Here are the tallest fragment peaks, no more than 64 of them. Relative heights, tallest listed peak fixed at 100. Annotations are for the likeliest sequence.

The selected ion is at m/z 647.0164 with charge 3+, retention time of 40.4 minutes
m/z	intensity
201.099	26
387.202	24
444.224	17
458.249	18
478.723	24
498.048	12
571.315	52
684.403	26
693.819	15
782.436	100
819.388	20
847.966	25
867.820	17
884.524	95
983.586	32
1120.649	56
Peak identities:
y14++	782.436
y8	884.524
y10	1120.649
y5	571.315
y9	983.586
y6	684.403
y15++	847.966
b8++	478.723
y3	387.202
b7	819.388
int PQFA	444.224
Assignment: FPMPQFAHVSLILAPDR (confidence 99%)
Modifications: none | Elemental formula: C91H139N23O22S | Monoisotopic mass: 1938.0186 Da | Precursor mass error: +4.5 ppm | Intensity explained: 84% | Cleavages seen: 8 of 16 | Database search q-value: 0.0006 | Neutral mass: 1938.027 Da

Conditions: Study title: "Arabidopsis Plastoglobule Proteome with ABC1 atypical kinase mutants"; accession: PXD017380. Sample source (organism): Arabidopsis thaliana. Sample details: strain: Col-0; time: 2.5 weeks growth; medium: soil, 16 hour photoperiod. The proteins had been digested by trypsin. Note that the instrument was Q Exactive.